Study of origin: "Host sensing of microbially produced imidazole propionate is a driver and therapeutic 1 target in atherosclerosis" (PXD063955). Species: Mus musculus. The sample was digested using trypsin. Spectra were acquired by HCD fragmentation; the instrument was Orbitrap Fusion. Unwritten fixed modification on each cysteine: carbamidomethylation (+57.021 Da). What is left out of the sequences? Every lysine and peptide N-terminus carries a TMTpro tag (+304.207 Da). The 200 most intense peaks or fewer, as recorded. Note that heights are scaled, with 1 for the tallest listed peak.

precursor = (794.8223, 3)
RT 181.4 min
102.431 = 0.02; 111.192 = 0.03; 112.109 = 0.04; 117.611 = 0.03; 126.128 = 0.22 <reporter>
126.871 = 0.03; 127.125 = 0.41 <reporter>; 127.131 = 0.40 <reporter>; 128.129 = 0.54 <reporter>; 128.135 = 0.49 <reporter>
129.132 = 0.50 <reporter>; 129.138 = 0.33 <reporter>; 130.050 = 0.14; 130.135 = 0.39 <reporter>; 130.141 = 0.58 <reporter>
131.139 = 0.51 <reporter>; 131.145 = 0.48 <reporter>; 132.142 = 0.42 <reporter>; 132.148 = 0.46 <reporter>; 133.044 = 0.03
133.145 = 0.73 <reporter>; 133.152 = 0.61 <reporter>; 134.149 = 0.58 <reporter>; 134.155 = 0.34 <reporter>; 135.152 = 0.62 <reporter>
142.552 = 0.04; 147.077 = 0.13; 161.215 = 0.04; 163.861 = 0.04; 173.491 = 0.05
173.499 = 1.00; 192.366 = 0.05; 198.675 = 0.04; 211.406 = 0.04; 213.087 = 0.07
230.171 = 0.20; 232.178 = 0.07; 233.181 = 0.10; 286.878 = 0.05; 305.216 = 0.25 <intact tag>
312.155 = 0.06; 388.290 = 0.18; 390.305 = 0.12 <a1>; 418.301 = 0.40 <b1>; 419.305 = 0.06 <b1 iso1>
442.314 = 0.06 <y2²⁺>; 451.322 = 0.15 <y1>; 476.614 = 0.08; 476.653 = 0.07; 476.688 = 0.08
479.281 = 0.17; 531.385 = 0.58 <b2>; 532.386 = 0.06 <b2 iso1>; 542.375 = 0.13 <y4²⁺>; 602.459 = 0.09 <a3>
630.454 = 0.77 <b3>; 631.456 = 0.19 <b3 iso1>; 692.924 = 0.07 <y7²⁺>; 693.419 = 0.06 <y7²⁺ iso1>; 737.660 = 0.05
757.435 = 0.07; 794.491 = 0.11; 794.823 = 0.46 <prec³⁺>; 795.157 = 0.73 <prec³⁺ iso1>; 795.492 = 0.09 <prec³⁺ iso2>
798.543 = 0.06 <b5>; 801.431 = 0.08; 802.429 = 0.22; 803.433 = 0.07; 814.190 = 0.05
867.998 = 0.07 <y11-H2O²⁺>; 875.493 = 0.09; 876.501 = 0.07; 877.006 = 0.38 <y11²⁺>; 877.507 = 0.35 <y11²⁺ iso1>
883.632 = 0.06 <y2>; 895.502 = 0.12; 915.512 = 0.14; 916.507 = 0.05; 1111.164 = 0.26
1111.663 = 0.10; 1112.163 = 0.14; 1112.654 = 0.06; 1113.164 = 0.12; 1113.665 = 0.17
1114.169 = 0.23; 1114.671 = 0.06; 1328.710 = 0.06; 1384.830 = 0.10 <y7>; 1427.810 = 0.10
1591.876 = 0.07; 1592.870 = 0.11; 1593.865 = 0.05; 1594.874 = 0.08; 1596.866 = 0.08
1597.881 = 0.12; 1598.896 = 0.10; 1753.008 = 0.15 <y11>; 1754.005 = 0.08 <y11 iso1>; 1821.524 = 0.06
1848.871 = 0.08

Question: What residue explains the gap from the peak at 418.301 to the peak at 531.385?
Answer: It works out to 113.084, which fits leucine or isoleucine (L/I) (residue mass 113.084).

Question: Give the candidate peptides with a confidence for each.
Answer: LLVPAAEGEDSLKK
Conf.: very high, 99%